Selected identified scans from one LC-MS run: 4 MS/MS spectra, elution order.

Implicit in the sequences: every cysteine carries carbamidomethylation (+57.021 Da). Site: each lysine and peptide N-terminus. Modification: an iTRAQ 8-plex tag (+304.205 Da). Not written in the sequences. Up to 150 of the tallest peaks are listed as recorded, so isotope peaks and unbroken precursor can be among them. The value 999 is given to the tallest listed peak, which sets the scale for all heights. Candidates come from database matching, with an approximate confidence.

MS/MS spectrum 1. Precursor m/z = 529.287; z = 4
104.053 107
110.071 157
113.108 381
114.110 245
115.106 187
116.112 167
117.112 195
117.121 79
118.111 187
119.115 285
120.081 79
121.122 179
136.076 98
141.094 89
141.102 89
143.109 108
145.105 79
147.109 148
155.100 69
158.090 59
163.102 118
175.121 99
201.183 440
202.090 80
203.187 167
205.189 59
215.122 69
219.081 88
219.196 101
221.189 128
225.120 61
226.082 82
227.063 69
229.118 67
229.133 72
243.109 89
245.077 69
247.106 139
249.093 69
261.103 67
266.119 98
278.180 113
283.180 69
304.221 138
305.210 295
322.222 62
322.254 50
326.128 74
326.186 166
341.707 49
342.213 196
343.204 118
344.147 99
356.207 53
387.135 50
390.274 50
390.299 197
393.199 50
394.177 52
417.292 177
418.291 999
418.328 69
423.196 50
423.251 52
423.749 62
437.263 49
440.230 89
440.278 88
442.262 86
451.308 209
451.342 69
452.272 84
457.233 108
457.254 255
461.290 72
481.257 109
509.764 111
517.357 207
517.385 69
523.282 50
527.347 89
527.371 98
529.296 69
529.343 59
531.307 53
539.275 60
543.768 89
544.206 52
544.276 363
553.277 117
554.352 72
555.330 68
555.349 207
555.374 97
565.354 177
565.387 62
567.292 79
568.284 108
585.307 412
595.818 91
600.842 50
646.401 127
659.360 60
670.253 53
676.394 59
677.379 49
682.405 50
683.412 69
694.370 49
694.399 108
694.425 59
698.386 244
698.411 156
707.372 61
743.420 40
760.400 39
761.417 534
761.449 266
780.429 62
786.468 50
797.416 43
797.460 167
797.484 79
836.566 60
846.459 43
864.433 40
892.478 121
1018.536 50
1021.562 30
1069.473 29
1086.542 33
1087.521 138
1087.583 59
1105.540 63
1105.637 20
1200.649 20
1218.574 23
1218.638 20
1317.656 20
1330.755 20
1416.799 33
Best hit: LHQYDGSIVVIQNPAR - 0.99
Matched peaks: 110.071 imm. H, 113.108 reporter ion, 114.110 reporter ion, 115.106 reporter ion, 116.112 reporter ion, 117.112 reporter ion, 117.121 reporter ion, 118.111 reporter ion, 119.115 reporter ion, 121.122 reporter ion, 136.076 imm. Y, 158.090 y1-NH3, 175.121 y1, 229.133 y4++, 278.180 b2++, 305.210 intact tag, 326.186 y3-NH3, 342.213 b3++, 343.204 y3, 390.299 a1, 418.291 b1, 423.749 b4++, 440.230 y4-NH3, 457.254 y4, 481.257 b5++, 509.764 b6++, 529.296 prec++++, 544.276 b7-H2O++, 553.277 b7++, 555.349 b2, 568.284 y5-NH3, 585.307 y5, 659.360 b9++, 683.412 b3, 698.386 y6, 707.372 y13-H2O++, 780.429 y7-NH3, 797.460 y7, 846.459 b4, 1018.536 b6, 1087.521 b7-H2O, 1105.540 b7, 1200.649 b8-H2O, 1218.638 b8, 1416.799 b10

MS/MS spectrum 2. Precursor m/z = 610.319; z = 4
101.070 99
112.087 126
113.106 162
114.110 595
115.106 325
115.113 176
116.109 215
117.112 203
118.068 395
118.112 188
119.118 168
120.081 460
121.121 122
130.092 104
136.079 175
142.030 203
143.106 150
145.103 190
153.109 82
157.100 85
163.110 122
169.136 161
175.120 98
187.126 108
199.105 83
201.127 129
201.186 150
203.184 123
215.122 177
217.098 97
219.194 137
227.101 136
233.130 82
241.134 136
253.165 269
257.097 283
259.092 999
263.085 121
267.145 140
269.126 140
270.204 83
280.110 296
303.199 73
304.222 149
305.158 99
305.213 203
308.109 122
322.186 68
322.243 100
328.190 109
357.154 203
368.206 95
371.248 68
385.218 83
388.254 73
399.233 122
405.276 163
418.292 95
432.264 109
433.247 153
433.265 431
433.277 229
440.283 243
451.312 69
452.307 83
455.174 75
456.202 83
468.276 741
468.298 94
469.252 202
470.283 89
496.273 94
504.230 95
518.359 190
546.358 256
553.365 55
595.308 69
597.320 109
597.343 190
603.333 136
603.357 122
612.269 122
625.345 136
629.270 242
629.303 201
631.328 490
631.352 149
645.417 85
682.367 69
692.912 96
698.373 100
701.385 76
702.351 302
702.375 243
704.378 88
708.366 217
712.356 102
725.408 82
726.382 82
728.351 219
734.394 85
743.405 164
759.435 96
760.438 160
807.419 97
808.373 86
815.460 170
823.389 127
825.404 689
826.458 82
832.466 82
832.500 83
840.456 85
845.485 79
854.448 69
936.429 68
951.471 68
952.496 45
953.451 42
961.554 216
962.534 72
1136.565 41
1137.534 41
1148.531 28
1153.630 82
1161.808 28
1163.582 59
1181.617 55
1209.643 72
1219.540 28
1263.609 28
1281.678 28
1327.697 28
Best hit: QLVDIREPETQPVCFFR - 0.99
Matched peaks: 101.070 imm. Q, 112.087 imm. R-NH3, 113.106 reporter ion, 114.110 reporter ion, 115.106 reporter ion, 115.113 reporter ion, 116.109 reporter ion, 117.112 reporter ion, 118.112 reporter ion, 119.118 reporter ion, 121.121 reporter ion, 175.120 y1, 305.158 y2-NH3, 305.213 intact tag, 322.186 y2, 405.276 a1, 433.277 b1, 469.252 y3, 518.359 a2, 546.358 b2, 612.269 y4-NH3, 645.417 b3, 728.351 y5, 734.394 b10-H2O++, 743.405 b10++, 760.438 b4, 808.373 y6-NH3, 825.404 y6, 936.429 y7-NH3, 953.451 y7

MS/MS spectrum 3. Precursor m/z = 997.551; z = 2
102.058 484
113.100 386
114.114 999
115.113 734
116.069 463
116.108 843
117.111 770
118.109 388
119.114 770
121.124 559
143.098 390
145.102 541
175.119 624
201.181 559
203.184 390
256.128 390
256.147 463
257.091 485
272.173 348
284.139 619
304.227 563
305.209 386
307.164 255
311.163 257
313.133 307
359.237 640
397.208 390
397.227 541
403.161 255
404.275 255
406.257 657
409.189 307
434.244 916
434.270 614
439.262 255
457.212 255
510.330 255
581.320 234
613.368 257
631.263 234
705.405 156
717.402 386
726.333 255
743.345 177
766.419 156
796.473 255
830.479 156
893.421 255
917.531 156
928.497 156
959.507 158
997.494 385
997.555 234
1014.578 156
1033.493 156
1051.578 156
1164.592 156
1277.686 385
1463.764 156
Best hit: EPWLLASQYQDAIR - 0.90
Matched peaks: 114.114 reporter ion, 115.113 reporter ion, 116.108 reporter ion, 117.111 reporter ion, 118.109 reporter ion, 119.114 reporter ion, 175.119 y1, 359.237 y3, 406.257 a1, 830.479 b4, 1014.578 b6, 1033.493 y9-H2O, 1164.592 y10, 1277.686 y11, 1463.764 y12

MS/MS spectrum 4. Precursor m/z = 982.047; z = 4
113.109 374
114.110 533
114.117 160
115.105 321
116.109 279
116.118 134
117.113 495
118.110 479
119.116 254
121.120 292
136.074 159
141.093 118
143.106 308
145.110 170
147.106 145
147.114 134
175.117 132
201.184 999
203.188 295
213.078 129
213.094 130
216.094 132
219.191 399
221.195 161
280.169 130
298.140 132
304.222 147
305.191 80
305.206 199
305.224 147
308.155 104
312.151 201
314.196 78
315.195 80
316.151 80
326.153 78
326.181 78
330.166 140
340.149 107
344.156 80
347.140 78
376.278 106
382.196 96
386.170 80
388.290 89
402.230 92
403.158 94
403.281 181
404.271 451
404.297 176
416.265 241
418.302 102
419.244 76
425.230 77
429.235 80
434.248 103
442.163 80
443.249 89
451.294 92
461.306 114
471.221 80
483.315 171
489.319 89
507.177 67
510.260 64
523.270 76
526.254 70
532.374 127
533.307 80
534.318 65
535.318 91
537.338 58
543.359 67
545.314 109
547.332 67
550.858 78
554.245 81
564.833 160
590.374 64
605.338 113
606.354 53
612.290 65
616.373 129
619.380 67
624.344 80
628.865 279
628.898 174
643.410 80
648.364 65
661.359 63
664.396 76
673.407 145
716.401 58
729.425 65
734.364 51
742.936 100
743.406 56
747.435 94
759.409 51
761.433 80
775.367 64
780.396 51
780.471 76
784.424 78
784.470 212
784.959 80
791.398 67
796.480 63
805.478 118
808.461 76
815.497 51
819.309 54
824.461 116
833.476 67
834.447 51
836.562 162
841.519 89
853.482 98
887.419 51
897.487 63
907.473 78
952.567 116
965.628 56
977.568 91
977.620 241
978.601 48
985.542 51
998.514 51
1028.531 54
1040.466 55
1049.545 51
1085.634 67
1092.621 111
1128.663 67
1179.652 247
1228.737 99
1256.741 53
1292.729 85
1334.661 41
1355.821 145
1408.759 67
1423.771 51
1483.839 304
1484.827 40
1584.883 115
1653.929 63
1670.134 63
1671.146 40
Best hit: VKEYQVETIVDTLCTNMLSDKEQLR - 0.90
Matched peaks: 113.109 reporter ion, 114.110 reporter ion, 114.117 reporter ion, 115.105 reporter ion, 116.109 reporter ion, 116.118 reporter ion, 117.113 reporter ion, 118.110 reporter ion, 119.116 reporter ion, 121.120 reporter ion, 136.074 imm. Y, 175.117 y1, 416.265 y3, 483.315 b3++, 545.314 y4, 628.865 b5++, 742.936 b7++, 965.628 b3, 977.620 y5, 998.514 y14-NH3++, 1092.621 y6, 1179.652 y7, 1256.741 b5, 1292.729 y8, 1355.821 b6, 1408.759 b19-NH3++, 1423.771 y9

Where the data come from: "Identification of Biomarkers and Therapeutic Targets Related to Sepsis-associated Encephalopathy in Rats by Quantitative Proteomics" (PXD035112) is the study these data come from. The sample comes from Rattus norvegicus. The study looks for brain proteins altered in sepsis-associated encephalopathy in a rat model. Rats got cecal ligation and puncture (CLP) or sham surgery, whole brains were taken 24 h later, and pooled brain lysates from both groups were compared by isobaric-labelled quantitative proteomics. Sample conditions: strain: Sprague-Dawley; material: whole brain tissue; time: 24 h after surgery; mixed groups: cecal ligation and puncture sepsis and sham surgery. Enzyme: trypsin. Which instrument? TripleTOF 5600.